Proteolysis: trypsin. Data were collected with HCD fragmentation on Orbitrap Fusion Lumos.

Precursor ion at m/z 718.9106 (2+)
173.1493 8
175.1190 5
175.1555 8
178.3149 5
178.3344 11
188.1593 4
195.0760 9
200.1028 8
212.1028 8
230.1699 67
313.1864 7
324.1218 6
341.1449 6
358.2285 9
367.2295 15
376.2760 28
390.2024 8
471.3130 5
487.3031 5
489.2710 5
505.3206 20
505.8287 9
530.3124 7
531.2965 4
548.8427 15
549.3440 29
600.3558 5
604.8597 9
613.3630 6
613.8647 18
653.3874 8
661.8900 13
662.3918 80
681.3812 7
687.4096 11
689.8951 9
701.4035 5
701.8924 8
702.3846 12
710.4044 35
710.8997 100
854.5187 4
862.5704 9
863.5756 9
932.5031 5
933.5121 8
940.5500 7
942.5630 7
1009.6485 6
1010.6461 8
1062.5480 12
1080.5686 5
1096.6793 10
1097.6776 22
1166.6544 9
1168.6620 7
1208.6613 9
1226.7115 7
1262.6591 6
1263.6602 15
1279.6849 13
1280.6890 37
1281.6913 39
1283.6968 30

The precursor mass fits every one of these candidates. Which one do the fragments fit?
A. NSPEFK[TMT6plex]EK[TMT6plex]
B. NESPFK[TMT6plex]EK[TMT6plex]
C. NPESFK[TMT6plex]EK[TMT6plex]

Choice C, NPESFK[TMT6plex]EK[TMT6plex]. Matching the b and y ions to the spectrum gives 6 for A, 6 for B and 11 for C.

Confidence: firm
Assignments:
- b2-NH3, 195.0760
- b2, 212.1028
- whole tag, 230.1699
- b3-NH3, 324.1218
- b3, 341.1449
- y1, 376.2760
- y2-H2O, 487.3031
- y2, 505.3206
- y5++, 548.8427
- y6++, 613.3630
- y7++, 661.8900
- precursor-NH3++, 710.4044
- y3, 862.5704
- y3 isotope, 863.5756
- b6, 932.5031
- y4, 1009.6485
- y5, 1096.6793